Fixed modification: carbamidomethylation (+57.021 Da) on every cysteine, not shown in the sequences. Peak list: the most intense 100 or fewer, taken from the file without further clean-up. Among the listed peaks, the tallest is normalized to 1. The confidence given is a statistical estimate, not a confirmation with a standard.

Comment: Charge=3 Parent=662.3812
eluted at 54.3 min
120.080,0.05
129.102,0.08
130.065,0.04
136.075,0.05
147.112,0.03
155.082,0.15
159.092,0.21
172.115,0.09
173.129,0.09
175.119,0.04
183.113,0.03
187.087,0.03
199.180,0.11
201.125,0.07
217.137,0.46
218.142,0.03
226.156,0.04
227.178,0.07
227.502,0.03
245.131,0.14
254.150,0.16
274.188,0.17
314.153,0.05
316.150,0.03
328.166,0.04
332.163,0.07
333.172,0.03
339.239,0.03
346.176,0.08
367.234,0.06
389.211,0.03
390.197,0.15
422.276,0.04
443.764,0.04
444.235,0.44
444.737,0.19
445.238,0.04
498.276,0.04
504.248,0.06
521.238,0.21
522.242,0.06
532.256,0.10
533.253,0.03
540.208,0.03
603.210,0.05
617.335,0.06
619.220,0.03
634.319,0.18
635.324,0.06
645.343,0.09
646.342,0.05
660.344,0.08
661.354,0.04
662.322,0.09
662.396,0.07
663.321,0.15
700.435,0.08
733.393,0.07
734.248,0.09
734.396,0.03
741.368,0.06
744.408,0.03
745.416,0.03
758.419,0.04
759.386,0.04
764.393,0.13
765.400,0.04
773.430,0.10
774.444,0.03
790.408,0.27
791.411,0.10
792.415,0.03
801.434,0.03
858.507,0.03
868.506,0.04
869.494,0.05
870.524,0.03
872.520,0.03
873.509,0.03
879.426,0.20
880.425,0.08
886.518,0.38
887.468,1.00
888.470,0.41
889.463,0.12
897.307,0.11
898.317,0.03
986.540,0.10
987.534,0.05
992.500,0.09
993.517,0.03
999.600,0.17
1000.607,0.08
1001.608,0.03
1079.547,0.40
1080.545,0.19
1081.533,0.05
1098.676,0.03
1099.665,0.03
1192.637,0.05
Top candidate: LLKPFTWIVPGVLMGGEK - 0.99
Modified residues: none; Theoretical neutral mass: 1984.1220 Da; Mass error: -0.1 ppm; Backbone bonds with an ion: 12 of 17; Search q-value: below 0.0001; Protein's organism: Bos taurus; Neutral mass: 1984.122 Da
Marked peaks: y1 147.112, y3 333.172, y4 390.197, y5 521.238, y6 634.319, y7 733.393, y8 790.408, y9 887.468, y9++ 444.235, y10 986.540, b2 227.178, b6 700.435, b7 886.518, b7++ 443.764, b8 999.600, b9 1098.676, y1-H2O 129.102, y3-NH3 316.150, y4-NH3++ 187.087, y14-H2O++ 758.419, b7-H2O 868.506, b7-NH3 869.494, a2 199.180, int(PG) 155.082, int(LM-CO) 217.137, int(KP) 226.156, int(LM) 245.131, int(VPG) 254.150, int(PFT-H2O) 328.166, int(LKP) 339.239, int(PFT) 346.176, int(IVPG) 367.234, int(PGVLM) 498.276, int(PFTW) 532.256, int(PFTWI) 645.343, int(PFTWIV) 744.408, Imm-F 120.080, Imm-W 159.092, int(LM-CO) isotope 218.142, y9++ isotope 444.737, y9++ 2nd isotope 445.238, y5 isotope 522.242, y6 isotope 635.324, int(PFTWI) isotope 646.342, y7 isotope 734.396, int(PFTWIV) isotope 745.416, y8 isotope 791.411, y8 2nd isotope 792.415, y9 isotope 888.470, b8 isotope 1000.607, b8 2nd isotope 1001.608

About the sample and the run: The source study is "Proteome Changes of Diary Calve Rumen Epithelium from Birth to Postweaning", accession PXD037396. In terms of species, the sample is from Bos taurus. The sample: strain: Holstein; material: rumen epithelium. The protein sample was treated with trypsin for digestion. Precursors were fragmented using HCD; instrument: Q Exactive HF.